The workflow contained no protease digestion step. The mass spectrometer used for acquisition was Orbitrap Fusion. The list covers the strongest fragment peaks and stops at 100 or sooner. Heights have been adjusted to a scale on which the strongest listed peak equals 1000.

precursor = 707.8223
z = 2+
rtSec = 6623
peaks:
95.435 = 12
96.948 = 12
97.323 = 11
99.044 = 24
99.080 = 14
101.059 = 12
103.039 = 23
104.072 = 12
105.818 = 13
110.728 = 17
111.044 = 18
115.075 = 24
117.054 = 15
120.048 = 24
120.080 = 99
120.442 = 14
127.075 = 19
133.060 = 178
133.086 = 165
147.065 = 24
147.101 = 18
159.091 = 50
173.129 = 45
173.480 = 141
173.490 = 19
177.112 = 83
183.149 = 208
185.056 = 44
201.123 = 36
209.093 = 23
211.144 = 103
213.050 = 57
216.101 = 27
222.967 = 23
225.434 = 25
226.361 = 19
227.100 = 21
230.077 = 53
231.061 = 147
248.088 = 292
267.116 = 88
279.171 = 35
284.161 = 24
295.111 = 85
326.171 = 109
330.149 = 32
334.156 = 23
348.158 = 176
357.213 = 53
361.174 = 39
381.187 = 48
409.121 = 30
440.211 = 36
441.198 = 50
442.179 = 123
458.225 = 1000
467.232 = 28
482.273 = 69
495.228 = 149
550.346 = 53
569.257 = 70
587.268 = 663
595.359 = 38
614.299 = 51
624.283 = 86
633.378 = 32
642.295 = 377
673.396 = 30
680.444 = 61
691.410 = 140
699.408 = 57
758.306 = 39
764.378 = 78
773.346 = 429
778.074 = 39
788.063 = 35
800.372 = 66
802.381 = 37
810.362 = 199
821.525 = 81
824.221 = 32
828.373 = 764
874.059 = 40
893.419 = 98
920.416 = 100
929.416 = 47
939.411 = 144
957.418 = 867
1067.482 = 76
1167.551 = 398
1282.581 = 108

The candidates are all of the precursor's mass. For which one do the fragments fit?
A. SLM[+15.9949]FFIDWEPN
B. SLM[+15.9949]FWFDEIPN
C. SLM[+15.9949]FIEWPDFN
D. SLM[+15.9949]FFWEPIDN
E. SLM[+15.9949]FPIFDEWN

Result: D, SLM[+15.9949]FFWEPIDN.

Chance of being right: 0.99
Matched peaks: 458.23 y4, 957.42 b7, 828.37 b6, 587.27 y5, 773.35 y6, 1167.55 b9, 642.30 b5, 248.09 y2, 183.15 int PI-CO, 810.36 b6-H2O, 133.06 y1, 348.16 b3, 495.23 b4, 231.06 y2-NH3, 939.41 b7-H2O, 442.18 int M[+15.9949]FF, 326.17 int PID, 1282.58 b10, 211.14 int PI, 920.42 y7, 120.08 Imm-F, 893.42 b7-CH4SO, 267.12 int M[+15.9949]F-CO, 624.28 b5-H2O, 295.11 int M[+15.9949]F, 764.38 b6-CH4SO, 1067.48 y8, 569.26 y5-H2O, 230.08 y2-H2O, 614.30 a5, 441.20 y4-NH3, 159.09 Imm-W, 929.42 a7, 173.13 a2, 361.17 y3, 440.21 y4-H2O, 201.12 b2, 330.15 b3-H2O, 467.23 a4, 284.16 b3-CH4SO, 334.16 int FW